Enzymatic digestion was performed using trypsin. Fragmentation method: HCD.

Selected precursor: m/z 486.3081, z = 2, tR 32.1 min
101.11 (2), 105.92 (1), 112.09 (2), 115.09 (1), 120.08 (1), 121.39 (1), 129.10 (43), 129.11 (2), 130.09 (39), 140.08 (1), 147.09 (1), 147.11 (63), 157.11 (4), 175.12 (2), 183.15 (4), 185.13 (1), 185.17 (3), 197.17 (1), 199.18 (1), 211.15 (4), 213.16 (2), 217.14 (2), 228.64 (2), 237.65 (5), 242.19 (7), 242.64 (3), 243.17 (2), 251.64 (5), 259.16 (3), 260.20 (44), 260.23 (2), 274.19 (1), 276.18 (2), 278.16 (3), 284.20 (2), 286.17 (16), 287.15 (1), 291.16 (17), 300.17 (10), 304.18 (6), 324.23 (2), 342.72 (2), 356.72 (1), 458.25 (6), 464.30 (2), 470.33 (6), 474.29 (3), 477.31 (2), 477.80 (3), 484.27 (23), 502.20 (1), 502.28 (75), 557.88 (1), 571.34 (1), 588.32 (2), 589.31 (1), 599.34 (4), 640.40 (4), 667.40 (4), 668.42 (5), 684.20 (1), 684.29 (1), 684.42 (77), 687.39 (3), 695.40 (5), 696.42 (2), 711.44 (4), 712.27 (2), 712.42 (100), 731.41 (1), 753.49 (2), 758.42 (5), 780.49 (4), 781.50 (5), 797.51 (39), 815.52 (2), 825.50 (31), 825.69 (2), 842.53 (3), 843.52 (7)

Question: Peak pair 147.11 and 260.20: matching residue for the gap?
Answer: gap=113.09; residue=leucine or isoleucine (L/I); residue mass=113.08

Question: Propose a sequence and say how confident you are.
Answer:
* RFPTPILK [99%]

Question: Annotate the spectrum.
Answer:
b6 712.42
a6 684.42
b4 502.28
y1 147.11
y2 260.20
y1-H2O 129.10
a7 797.51
y1-NH3 130.09
b7 825.50
b4-H2O 484.27
b5-H2O²⁺ 291.16
b5²⁺ 300.17
y2-H2O 242.19
b2 304.18
y4 470.33
b4²⁺ 251.64
internal PI-CO 183.15
internal PI 211.15
b4-H2O²⁺ 242.64
prec-NH3²⁺ 477.80
prec-H2O²⁺ 477.31
a2 276.18
a1 129.11
imm(K) 101.11
imm(R-NH3) 112.09
y2-NH3 243.17
b6²⁺ 356.72
b2-NH3 287.15
imm(F) 120.08

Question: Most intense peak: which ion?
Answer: The ion b6 gives the peak at m/z 712.42; it corresponds to the first 6 residues (RFPTPI), charge 1+.

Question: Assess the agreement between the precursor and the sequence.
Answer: Referenced to the computed m/z of 486.3055, the error is +5.4 ppm.

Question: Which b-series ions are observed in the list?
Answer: b2, b4, b5, b6 and b7.